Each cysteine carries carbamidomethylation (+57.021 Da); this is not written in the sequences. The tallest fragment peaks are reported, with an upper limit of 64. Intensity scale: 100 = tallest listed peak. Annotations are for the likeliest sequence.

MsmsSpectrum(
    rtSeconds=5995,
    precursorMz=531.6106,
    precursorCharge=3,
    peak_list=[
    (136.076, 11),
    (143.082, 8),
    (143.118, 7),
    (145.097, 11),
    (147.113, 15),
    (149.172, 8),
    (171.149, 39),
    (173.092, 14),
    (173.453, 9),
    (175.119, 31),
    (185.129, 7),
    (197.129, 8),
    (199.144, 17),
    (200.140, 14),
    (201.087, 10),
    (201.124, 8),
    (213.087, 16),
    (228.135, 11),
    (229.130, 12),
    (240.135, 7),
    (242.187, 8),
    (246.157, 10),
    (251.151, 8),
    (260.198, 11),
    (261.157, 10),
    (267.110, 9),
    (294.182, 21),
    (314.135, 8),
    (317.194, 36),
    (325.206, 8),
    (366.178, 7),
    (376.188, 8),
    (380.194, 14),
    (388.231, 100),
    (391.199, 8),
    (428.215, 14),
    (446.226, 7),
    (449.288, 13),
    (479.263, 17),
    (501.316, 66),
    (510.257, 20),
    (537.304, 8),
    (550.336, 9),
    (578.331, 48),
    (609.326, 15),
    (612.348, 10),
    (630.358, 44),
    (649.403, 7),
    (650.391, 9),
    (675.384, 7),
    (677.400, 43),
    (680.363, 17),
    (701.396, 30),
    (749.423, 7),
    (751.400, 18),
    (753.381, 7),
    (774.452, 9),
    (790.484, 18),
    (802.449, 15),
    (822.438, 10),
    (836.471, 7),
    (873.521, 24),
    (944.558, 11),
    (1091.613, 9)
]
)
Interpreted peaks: y1 = 147.11, y2 = 294.18, b5-H2O = 428.22, b5 = 446.23, y4 = 510.26, y5 = 609.33, y6 = 680.36, y7 = 751.40, y8 = 822.44
Likeliest peptide: SGTVTPDIAAAVSEFK
Certainty: highly likely
Alternative assignments: nothing close
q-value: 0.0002 | Residues the ladder does not order: S1-T5, P6-I8, S13-E14

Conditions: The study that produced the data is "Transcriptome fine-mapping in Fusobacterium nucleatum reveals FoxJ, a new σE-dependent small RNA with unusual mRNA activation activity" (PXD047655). The biological source of the sample is Fusobacterium nucleatum subsp. nucleatum ATCC 23726. Enzymatic digestion was performed using trypsin. These are HCD spectra acquired on Orbitrap Fusion.